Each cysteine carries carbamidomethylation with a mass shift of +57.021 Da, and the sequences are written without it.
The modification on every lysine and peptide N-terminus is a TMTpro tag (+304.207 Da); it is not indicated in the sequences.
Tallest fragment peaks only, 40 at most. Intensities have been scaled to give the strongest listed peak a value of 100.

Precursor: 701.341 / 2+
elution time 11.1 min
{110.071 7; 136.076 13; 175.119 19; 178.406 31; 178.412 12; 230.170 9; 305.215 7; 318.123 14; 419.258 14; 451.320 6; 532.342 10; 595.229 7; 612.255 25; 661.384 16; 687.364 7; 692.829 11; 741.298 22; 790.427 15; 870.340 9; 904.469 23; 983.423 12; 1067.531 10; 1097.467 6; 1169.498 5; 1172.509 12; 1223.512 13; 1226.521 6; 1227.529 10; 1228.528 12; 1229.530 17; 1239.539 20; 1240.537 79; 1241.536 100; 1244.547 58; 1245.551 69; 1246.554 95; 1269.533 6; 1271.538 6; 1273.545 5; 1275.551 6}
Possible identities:
- DLQENYCR | very strong
Mods: only the fixed ones
Calculated mass: 1400.6679 Da
Matched intensity: 22%
Bonds covered: 5 of 7
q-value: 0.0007
Protein's organism: Homo sapiens
Measured neutral mass: 1400.667 Da
Residues the ladder does not order: D1-Q3
Peak annotations:
136.076	imm. Y
175.119	y1
305.215	intact tag
318.123	y2-17
595.229	y4-17
612.255	y4
661.384	b3
692.829	p-17^2
741.298	y5
790.427	b4
904.469	b5
1067.531	b6

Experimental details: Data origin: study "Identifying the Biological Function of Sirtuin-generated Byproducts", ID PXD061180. The sample derives from Homo sapiens. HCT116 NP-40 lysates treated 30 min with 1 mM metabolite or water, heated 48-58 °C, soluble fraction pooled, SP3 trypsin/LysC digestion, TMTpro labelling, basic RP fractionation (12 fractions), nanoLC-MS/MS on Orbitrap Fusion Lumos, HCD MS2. The protease here was trypsin. Spectra were acquired by HCD fragmentation; the instrument was Orbitrap Fusion Lumos.